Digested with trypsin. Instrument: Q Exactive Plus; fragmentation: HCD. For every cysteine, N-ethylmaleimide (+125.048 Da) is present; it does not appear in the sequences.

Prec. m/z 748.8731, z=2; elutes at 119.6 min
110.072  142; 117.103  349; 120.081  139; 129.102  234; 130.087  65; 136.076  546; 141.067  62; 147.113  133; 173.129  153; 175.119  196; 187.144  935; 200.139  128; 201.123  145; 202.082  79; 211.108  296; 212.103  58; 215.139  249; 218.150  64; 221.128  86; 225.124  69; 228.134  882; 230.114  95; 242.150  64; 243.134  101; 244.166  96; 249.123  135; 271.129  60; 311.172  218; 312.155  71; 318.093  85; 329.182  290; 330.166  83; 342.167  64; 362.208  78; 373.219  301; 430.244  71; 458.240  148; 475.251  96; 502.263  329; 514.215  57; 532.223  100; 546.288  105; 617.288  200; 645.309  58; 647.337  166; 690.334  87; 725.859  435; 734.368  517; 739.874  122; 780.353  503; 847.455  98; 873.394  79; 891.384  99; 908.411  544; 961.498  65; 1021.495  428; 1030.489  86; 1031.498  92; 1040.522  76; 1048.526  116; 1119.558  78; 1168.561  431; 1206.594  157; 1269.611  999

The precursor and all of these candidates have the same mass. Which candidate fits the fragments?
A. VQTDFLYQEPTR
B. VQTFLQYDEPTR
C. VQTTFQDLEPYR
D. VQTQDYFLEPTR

B. The b and y ion matches total 7 for A, 11 for B, 5 for C and 8 for D.

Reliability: very strong, 99%
Explained peaks: 120.081 is imm(F), 136.076 is imm(Y), 175.119 is y1, 200.139 is a2, 211.108 is b2-NH3, 212.103 is int QT-H2O, 221.128 is int TF-CO, 228.134 is b2, 230.114 is int QT, 242.150 is int LQ, 249.123 is int TF, 311.172 is b3-H2O, 312.155 is b3-NH3, 329.182 is b3, 362.208 is int TFL, 373.219 is y3, 458.240 is b4-H2O, 502.263 is y4, 617.288 is y5, 690.334 is y11-H2O^2, 739.874 is prec-H2O^2, 780.353 is y6, 891.384 is y7-NH3, 908.411 is y7, 1021.495 is y8, 1168.561 is y9, 1269.611 is y10